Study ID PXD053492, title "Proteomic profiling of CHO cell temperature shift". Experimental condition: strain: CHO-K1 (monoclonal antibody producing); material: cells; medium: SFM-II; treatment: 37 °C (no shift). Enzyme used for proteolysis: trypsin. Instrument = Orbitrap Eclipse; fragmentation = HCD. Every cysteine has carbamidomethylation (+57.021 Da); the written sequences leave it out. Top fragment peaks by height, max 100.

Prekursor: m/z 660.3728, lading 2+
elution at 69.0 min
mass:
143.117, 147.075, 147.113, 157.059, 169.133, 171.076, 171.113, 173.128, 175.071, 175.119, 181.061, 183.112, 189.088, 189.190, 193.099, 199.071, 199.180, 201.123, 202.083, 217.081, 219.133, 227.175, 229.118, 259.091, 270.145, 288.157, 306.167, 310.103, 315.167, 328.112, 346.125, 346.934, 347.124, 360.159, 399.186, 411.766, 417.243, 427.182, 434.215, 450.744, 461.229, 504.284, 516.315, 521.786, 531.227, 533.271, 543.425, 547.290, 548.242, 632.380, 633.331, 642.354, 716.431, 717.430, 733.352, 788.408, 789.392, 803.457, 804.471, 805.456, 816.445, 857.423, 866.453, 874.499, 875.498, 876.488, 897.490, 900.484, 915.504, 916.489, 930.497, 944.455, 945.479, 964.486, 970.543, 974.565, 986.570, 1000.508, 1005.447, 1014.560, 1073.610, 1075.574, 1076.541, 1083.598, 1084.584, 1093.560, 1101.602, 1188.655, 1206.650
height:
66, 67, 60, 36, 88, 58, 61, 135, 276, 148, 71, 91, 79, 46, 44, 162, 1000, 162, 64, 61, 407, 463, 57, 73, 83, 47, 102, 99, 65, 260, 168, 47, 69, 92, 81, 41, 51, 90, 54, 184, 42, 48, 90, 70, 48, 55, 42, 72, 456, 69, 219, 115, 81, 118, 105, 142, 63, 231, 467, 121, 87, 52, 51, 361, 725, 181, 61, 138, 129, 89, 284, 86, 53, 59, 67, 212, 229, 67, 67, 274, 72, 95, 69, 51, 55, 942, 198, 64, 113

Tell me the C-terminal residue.
Leucine or isoleucine (L/I).

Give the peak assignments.
y2	219.13
y3	306.17
y8	816.45
y9	930.50
y10	1093.56
y10++	547.29
y11	1206.65
b2	227.18
b4	504.28
b8	915.50
b9	1014.56
b10	1101.60
b11	1188.66
y2-H2O	201.12
y3-H2O	288.16
y7-H2O	642.35
y10-NH3	1076.54
b8-H2O	897.49
b10-H2O	1083.60
b10-NH3	1084.58
a2	199.18
a10	1073.61
int. YNR	434.22

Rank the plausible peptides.
LLYNRPGTVSSL
Reliability: 0.90

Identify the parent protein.
Protein DEK (A0A8C2LGP8), residues 112 to 123 (other genes whose proteins hold it: 3).

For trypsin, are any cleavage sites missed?
No, none.

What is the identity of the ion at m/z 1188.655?
That peak, m/z 1188.655, is b11: the first 11 residues (LLYNRPGTVSS), charge 1+.

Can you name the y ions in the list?
y2, y3, y8, y9, y10 and y11.